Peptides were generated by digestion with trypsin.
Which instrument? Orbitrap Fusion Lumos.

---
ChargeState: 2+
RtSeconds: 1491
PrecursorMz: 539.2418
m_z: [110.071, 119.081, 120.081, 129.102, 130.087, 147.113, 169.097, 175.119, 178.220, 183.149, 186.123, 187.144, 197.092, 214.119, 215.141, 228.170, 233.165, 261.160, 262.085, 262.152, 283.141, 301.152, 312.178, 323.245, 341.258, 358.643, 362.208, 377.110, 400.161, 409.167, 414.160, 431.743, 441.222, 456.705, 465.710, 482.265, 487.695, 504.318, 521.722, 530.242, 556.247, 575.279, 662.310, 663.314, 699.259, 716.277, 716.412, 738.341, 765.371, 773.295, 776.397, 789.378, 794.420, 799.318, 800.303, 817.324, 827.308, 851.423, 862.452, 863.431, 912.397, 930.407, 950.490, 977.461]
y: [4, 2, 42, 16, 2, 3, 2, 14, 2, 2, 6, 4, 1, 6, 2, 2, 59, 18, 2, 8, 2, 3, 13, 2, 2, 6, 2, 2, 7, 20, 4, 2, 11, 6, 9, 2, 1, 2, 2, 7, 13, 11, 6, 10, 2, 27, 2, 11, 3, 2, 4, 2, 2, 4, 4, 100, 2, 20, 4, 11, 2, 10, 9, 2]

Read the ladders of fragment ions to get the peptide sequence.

Precursor m/z 539.2418, charge 2+, neutral mass 1076.469 Da.

The y series goes from the C-terminus, and its starting value is water plus a proton (19.018):
y1 175.119: +156.101 = R
y2 312.178: +137.059 = H
y3 441.222: +129.044 = E
y4 556.247: +115.025 = D
y5 716.277: +160.030 = C(+57.02)
y6 817.324: +101.047 = T
y7 930.407: +113.083 = L/I
From the last y ion up to MH+: 147.07 = F

Reading from the N-terminal end, the b series starts at a proton (1.007):
b2 261.160: +260.153 = possibly F + L/I (order not shown)
b3 362.208: +101.048 = T

The peptide that matches is FLTC[Carbamidomethyl]DEHR, with a calculated mass of 1076.471 Da. These steps cannot tell L from I.

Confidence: 99%
Ion assignments: {"817.324": "y6", "233.165": "a2", "120.081": "Imm-F", "716.277": "y5", "409.167": "y6^2", "261.160": "b2", "175.119": "y1", "556.247": "y4", "312.178": "y2", "441.222": "y3", "930.407": "y7", "465.710": "y7^2", "530.242": "parent-H2O^2", "400.161": "y6-H2O^2", "456.705": "y7-H2O^2", "358.643": "y5^2", "110.071": "Imm-H", "800.303": "y6-NH3", "187.144": "int. LT-CO", "799.318": "y6-H2O", "362.208": "b3", "262.085": "int. TC[Carbamidomethyl]", "215.141": "int. LT", "912.397": "y7-H2O", "377.110": "int. TC[Carbamidomethyl]D"}